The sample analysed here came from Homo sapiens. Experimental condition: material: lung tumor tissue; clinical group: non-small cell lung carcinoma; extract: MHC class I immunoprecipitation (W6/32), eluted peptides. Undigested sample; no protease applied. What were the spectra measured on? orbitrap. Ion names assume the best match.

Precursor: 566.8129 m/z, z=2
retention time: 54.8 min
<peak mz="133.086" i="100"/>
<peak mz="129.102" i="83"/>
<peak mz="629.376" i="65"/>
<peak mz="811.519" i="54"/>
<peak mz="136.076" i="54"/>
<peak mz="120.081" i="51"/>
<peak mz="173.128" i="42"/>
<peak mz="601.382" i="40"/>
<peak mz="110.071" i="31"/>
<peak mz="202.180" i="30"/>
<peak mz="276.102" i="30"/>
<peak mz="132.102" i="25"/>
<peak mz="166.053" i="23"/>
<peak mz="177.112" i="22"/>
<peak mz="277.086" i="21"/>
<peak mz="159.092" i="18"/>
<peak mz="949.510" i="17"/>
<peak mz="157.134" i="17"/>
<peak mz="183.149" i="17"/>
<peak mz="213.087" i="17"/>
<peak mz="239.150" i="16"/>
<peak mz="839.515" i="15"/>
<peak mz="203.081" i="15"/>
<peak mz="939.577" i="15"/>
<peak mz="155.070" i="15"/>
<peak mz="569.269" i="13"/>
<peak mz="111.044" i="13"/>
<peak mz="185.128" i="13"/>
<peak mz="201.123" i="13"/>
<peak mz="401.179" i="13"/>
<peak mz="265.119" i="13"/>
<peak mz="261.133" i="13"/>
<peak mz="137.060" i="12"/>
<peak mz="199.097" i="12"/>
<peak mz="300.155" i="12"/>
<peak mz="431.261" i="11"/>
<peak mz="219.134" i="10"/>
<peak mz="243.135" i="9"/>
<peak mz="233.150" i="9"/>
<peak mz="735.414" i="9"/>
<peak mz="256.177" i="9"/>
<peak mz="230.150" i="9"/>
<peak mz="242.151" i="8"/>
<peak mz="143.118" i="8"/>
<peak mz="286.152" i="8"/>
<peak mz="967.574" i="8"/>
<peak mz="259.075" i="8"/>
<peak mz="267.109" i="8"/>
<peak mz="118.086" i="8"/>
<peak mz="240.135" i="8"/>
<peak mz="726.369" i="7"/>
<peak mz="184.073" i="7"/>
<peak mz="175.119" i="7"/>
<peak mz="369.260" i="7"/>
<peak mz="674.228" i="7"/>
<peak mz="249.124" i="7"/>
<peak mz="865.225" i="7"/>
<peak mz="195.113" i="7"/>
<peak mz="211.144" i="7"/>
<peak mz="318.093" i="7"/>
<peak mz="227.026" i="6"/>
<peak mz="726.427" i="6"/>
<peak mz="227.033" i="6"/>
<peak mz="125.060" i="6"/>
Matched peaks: 136.076 = immonium Y | 166.053 = y(1) | 239.150 = b(2)-NH3 | 256.177 = b(2) | 276.102 = y(2)-H2O | 277.086 = y(2)-NH3 | 369.260 = b(3) | 601.382 = a(5) | 629.376 = b(5) | 726.427 = b(6) | 811.519 = a(7) | 839.515 = b(7) | 939.577 = a(8) | 967.574 = b(8)
What it could be:
1. VRLPYPLQM[Oxidation]	0.99
Mods: oxidation on M9
Molecular formula: C52H85N13O13S
Calculated monoisotopic mass: 1131.6111 Da
Error: +0.2 ppm
Intensity explained: 31%
Bonds covered: 6 of 8
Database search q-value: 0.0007
Protein's organism: Homo sapiens
Measured neutral mass: 1131.611 Da
Order not shown by the fragments: V1-R2, P4-Y5